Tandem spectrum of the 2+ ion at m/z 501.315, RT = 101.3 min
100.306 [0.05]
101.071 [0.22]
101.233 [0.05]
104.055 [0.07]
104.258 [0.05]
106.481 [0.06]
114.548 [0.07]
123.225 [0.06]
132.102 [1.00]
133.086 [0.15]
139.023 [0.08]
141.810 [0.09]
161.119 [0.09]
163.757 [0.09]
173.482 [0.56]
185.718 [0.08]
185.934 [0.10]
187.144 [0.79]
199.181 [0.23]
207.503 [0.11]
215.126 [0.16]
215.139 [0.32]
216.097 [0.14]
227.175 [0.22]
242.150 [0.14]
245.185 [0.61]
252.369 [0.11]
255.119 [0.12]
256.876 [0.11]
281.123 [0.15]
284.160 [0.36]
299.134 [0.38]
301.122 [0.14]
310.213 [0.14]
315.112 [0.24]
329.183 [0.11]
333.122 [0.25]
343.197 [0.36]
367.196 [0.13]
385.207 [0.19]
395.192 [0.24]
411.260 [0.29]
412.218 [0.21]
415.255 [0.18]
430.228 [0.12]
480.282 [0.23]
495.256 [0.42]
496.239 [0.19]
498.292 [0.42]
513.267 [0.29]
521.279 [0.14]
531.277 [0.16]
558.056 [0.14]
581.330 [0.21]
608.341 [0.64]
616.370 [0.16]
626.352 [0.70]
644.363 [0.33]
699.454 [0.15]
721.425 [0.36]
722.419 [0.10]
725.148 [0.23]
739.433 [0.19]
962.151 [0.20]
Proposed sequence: TLQSTLLLL (confidence 99%)
Molecular formula: C46H84N10O14; Monoisotopic mass: 1000.6168 Da; Intensity explained: 41%; Bonds covered: 7 of 8; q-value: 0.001; Organism: Homo sapiens; Observed mass: 1000.615 Da; Residues the ladder does not order: T1-L2
Ions assigned: [(101.071, "imm Q"), (132.102, "y_1"), (187.144, "a_2"), (215.139, "b_2"), (227.175, "y_2-18"), (245.185, "y_2"), (329.183, "int. LQS"), (343.197, "b_3"), (412.218, "b_4-18"), (415.255, "int. STLL"), (430.228, "b_4"), (513.267, "b_5-18"), (531.277, "b_5"), (616.370, "a_6"), (626.352, "b_6-18"), (644.363, "b_6"), (739.433, "b_7-18")]

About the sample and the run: The sample is from Homo sapiens. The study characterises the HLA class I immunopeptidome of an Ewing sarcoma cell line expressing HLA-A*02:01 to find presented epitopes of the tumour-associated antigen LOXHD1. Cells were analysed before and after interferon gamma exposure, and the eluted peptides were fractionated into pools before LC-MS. Data were acquired on peptides that had not been treated with a protease. Which instrument? Orbitrap Fusion.